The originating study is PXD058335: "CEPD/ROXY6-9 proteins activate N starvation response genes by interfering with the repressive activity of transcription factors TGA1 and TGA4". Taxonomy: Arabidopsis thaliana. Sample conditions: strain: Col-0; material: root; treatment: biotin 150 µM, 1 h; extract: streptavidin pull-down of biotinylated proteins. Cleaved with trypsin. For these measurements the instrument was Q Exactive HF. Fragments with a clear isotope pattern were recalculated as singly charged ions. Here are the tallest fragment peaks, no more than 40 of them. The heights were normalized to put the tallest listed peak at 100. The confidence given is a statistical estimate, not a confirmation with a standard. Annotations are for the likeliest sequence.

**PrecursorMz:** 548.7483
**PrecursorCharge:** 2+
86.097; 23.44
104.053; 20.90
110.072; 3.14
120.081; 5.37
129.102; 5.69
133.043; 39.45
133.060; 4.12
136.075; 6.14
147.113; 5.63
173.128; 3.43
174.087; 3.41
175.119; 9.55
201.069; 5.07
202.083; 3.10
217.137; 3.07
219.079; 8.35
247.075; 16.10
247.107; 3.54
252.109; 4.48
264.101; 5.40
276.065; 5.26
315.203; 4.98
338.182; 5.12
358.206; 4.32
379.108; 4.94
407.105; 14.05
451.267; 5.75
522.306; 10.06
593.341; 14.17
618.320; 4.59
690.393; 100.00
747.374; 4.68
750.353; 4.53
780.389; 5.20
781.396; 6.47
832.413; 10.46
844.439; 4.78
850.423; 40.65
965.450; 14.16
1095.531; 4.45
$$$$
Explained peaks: 175.119 y(1)+ +R, 338.182 y(2)+ +Y, 451.267 y(3)+ +L, 522.306 y(4)+ +A, 593.341 y(5)+ +A, 690.393 y(6)+ +P, 850.423 y(7)+ +C[Carbamidomethyl], 965.450 y(8)+ +D, 247.075 b(2)+ +MD, 407.105 b(3)+ +C[Carbamidomethyl], 219.079 a(2)+, 379.108 a(3)+, 276.065 DC[Carbamidomethyl] internal, 86.097 imm. L/I, 104.053 imm. M, 133.043 imm. C(cam), 136.075 imm. Y
Top candidate: MDC[Carbamidomethyl]PAALYR
Estimated confidence: near certain
Other possibilities: none
Formula: C46H73N13O14S2 | Calculated mass: 1095.4841 Da | Precursor mass error: -1.9 ppm | Matched intensity: 75% | Stretches of unproven order: none